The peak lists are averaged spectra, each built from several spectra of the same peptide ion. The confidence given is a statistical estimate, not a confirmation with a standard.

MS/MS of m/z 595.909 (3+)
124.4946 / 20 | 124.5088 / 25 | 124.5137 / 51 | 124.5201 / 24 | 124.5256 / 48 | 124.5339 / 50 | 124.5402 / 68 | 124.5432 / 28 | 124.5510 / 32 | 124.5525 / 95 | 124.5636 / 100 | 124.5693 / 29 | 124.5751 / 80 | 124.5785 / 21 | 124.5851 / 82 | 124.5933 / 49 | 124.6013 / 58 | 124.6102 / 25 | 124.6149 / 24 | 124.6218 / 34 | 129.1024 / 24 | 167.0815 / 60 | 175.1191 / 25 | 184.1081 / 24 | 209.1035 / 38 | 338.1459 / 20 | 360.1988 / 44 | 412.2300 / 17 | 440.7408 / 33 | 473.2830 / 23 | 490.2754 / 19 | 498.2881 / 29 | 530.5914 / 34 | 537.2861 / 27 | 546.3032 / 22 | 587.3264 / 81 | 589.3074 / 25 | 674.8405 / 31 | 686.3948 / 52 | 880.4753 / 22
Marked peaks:
175.1191 y1+
360.1988 y4+
473.2830 y5+
587.3264 y6+
686.3948 y7+
Rank 1: QMGNS[+79.9663]EVGH[+79.9663]VNLGAGR (0.90)
Elemental formula: C65H110N24O29P2S; Share of listed intensity explained: 14%; Backbone bonds with an ion: 5 of 15; Organism: Escherichia coli; Order not shown by the fragments: Q1-H9, G13-G15

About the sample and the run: Taxon: Escherichia coli. MS2 fragmentation method: HCD.